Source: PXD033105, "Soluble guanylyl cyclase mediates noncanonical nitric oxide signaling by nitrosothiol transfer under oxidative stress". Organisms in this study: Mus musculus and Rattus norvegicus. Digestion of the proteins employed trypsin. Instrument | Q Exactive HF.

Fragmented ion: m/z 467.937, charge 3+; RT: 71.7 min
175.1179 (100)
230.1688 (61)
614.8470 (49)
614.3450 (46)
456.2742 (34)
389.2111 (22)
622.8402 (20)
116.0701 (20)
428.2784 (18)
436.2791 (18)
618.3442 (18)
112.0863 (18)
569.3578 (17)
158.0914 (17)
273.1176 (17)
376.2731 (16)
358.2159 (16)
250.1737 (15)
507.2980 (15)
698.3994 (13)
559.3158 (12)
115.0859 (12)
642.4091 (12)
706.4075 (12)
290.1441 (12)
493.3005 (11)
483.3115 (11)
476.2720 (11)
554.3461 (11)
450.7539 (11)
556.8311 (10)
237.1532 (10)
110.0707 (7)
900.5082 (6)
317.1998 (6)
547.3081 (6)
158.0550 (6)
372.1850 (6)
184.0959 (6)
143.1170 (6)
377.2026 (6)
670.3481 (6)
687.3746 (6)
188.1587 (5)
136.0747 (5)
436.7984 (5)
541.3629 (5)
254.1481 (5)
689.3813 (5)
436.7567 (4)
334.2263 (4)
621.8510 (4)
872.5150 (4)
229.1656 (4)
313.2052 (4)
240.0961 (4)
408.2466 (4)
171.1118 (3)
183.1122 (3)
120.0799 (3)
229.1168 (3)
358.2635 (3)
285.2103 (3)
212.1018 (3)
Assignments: 175.12 = y1+, 290.14 = y2+, 389.21 = y3+, 559.32 = y5+, 687.37 = y6+, 317.20 = b1+, 237.15 = b2++, 358.22 = b4++, 900.51 = b6+, 450.75 = b6++, 507.30 = b7++, 556.83 = b8++, 614.35 = b9++, 158.09 = y1-NH3+, 273.12 = y2-NH3+, 372.19 = y3-NH3+, 670.35 = y6-NH3+, 456.27 = b2-NH3+, 569.36 = b3-NH3+, 698.40 = b4-NH3+, 872.52 = a6+, 143.12 = internal GI-CO, 171.11 = internal GI, 112.09 = Imm-R-NH3, 230.17 = intact tag, 614.85 = b9++ isotope
Call: (tmt)-SRIEQGIVDR - 0.99
Molecular formula: C56[13C]4H105N18[15N]O19; Matched intensity: 63%; Cleavages seen: 8 of 9